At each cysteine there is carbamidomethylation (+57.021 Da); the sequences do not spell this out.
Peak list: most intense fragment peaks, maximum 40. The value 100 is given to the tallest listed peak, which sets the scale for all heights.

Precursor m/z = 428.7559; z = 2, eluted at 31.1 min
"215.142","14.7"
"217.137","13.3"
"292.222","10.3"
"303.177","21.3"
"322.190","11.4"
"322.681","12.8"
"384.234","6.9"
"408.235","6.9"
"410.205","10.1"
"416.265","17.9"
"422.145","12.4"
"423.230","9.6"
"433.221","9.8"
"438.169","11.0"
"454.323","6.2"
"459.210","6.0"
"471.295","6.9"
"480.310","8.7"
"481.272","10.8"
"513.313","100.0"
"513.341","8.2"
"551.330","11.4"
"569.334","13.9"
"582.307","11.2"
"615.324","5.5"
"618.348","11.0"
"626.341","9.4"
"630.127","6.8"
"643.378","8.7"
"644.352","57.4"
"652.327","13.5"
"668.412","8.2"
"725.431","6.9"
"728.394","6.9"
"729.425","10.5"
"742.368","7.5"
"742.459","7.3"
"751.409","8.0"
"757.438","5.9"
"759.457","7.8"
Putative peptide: VLMPLQR
How sure: 65%
Not ruled out: VLMPIQR (35%)
Precursor neutral mass: 855.497 Da
Annotation (best match):
"215.142","14.7" n/a
"217.137","13.3" n/a
"292.222","10.3" n/a
"303.177","21.3" y2
"322.190","11.4" n/a
"322.681","12.8" y5 2+
"384.234","6.9" n/a
"408.235","6.9" n/a
"410.205","10.1" n/a
"416.265","17.9" y3
"422.145","12.4" n/a
"423.230","9.6" n/a
"433.221","9.8" n/a
"438.169","11.0" n/a
"454.323","6.2" n/a
"459.210","6.0" n/a
"471.295","6.9" n/a
"480.310","8.7" n/a
"481.272","10.8" n/a
"513.313","100.0" y4
"513.341","8.2" n/a
"551.330","11.4" n/a
"569.334","13.9" n/a
"582.307","11.2" n/a
"615.324","5.5" n/a
"618.348","11.0" n/a
"626.341","9.4" n/a
"630.127","6.8" n/a
"643.378","8.7" n/a
"644.352","57.4" y5
"652.327","13.5" n/a
"668.412","8.2" n/a
"725.431","6.9" n/a
"728.394","6.9" n/a
"729.425","10.5" n/a
"742.368","7.5" n/a
"742.459","7.3" n/a
"751.409","8.0" n/a
"757.438","5.9" y6
"759.457","7.8" n/a

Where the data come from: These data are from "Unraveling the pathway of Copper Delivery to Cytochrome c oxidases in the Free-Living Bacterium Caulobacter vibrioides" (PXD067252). Sample species: Caulobacter vibrioides NA1000. Conditions of this sample: strain: NA1000; material: whole cells. The protease here was trypsin. The instrument was timsTOF Pro.